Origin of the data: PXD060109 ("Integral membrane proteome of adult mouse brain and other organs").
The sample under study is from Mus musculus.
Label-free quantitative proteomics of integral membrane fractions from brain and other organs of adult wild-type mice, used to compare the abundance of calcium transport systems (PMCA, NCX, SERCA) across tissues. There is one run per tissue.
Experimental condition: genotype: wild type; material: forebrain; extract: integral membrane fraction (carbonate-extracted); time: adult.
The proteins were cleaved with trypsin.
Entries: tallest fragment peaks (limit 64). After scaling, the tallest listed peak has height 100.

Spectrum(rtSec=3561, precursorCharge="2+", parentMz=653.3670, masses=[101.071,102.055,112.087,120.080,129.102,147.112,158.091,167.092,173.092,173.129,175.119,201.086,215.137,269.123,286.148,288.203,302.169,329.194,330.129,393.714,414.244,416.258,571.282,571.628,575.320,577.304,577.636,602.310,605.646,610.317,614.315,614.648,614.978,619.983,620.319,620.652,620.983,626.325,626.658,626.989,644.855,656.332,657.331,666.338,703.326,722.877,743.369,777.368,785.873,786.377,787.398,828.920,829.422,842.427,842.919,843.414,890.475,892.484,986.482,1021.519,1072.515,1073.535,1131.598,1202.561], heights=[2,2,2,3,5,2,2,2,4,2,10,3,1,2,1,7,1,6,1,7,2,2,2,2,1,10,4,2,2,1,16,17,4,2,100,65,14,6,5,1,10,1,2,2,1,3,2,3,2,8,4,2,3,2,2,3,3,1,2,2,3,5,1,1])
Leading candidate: RKEFLSELQR - almost certain
PTMs: none; Formula: C57H96N18O17; Monoisotopic mass: 1304.7201 Da; Matched intensity: 17%; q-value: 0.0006; Protein: Septin-8 (Septin8, Q8CHH9); Location: 330-339; Taxon: Mus musculus; Order not shown by the fragments: F4-E7, L8-Q9
Assigned peaks:
- 175.12: y1
- 416.26: y3
- 892.48: y7
- 1021.52: y8
- 575.32: y9++
- 414.24: b3
- 890.48: b7
- 1131.60: b9
- 158.09: y1-NH3
- 286.15: y2-NH3
- 614.32: y5-H2O
- 329.19: b5-NH3++
- 644.86: precursor-NH3++
- 101.07: immonium Q
- 102.06: immonium E
- 112.09: immonium R-NH3
- 120.08: immonium F